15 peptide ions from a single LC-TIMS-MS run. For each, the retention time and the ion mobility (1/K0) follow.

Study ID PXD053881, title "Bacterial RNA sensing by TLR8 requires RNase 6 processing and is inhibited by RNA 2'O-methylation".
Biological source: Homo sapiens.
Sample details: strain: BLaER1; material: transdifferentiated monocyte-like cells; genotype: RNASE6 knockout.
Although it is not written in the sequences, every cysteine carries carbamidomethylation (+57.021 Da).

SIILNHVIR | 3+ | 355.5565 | 35.7 min | 0.722
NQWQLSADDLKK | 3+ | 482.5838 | 40.2 min | 0.776
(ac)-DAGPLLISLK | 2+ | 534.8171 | 77.4 min | 0.859
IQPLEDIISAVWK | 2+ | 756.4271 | 92.4 min | 1.016
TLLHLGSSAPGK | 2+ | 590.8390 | 26.5 min | 0.914
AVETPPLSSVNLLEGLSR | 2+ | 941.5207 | 84.7 min | 1.145
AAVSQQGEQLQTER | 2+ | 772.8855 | 15.1 min | 0.979
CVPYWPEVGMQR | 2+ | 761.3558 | 67.6 min | 0.984
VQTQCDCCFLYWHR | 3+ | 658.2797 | 55.5 min | 0.871
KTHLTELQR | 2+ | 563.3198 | 7.0 min | 0.909
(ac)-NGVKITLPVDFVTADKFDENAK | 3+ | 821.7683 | 81.1 min | 1.044
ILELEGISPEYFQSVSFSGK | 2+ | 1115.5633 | 87.2 min | 1.225
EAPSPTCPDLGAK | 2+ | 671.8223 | 25.4 min | 0.941
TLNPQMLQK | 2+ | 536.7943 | 30.2 min | 0.866
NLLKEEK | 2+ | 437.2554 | 7.2 min | 0.799